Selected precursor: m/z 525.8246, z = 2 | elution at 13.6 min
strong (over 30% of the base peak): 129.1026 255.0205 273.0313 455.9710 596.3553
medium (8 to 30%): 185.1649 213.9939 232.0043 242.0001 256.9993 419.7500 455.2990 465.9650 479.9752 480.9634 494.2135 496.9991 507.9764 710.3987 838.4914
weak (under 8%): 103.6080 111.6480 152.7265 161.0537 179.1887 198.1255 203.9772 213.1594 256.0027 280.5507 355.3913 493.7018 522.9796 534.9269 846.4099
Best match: VLKNPPAGVR
ID confidence: 90%
Mods: none | Formula: C47H83N15O12 | Calculated monoisotopic mass: 1049.6346 Da | Error: +0.1 ppm | Bond coverage: 3 of 9 | Organism: Homo sapiens | Neutral mass: 1049.635 Da | Order not shown by the fragments: V1-L2, P5-R10
Peak labels: 596.3553: y6, 710.3987: y7, 419.7500: y8^2, 838.4914: y8, 455.2990: b4, 185.1649: a2, 213.1594: b2

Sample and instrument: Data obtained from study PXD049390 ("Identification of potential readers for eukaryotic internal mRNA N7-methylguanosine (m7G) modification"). Organism: Homo sapiens. Conditions of this sample: strain: HepG2; material: cell lysate; extract: biotinylated RNA probe streptavidin pull-down; fraction: gel band 02. For digestion, trypsin was used. Analysis was carried out on Orbitrap Fusion Lumos.